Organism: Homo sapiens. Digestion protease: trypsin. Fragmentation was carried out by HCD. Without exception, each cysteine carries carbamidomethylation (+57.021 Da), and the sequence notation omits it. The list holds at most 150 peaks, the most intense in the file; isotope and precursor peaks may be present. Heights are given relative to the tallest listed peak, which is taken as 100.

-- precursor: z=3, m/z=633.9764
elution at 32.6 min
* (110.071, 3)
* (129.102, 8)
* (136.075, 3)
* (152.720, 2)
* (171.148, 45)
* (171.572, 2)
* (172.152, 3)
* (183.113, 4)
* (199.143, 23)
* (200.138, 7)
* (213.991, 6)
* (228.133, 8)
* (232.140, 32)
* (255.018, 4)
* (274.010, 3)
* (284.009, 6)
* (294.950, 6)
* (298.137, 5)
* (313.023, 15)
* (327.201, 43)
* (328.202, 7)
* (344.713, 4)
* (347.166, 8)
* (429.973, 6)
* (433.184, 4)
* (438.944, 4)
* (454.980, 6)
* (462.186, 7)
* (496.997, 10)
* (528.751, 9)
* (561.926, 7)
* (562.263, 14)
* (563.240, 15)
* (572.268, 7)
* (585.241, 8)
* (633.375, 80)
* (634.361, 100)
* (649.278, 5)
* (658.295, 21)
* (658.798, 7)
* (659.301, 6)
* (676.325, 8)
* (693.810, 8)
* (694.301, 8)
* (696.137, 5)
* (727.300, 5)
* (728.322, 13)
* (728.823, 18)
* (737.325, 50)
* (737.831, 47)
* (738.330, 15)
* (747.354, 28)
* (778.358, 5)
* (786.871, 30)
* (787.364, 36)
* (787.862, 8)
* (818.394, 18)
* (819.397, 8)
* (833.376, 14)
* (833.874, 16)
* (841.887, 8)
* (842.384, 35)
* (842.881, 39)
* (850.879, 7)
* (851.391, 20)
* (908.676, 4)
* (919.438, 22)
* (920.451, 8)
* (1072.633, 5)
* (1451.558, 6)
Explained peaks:
232.14  y2 +GR
347.17  y3 +D
462.19  y4 +D
563.24  y5 +T
676.33  y6 +L
747.35  y7 +A
818.39  y8 +A
919.44  y9 +T
528.75  y10++ +H
572.27  y11++ +S
658.30  y13++ +GD
693.81  y14++ +A
737.33  y15++ +S
786.87  y16++ +V
850.88  y17++ +Q
199.14  b2 +VV
327.20  b3 +Q
649.28  y13-H2O++
728.32  y15-H2O++
728.82  y15-NH3++
778.36  y16-NH3++
841.89  y17-H2O++
842.38  y17-NH3++
171.15  a2
200.14  int VQ-CO
228.13  int VQ
110.07  immonium H
172.15  a2 isotope
328.20  b3 isotope
658.80  y13++ isotope
659.30  y13++ 2nd isotope
737.83  y15++ isotope
738.33  y15++ 2nd isotope
819.40  y8 isotope
842.88  y17-NH3++ isotope
Plausible peptides:
1. VVQVSAGDSHTAALTDDGR via the M+1 peak, probability 90%
Molecular formula: C77H127N25O31 | Theoretical neutral mass: 1897.9130 Da | Intensity explained: 58% | From protein: Regulator of chromosome condensation (RCC1, P18754)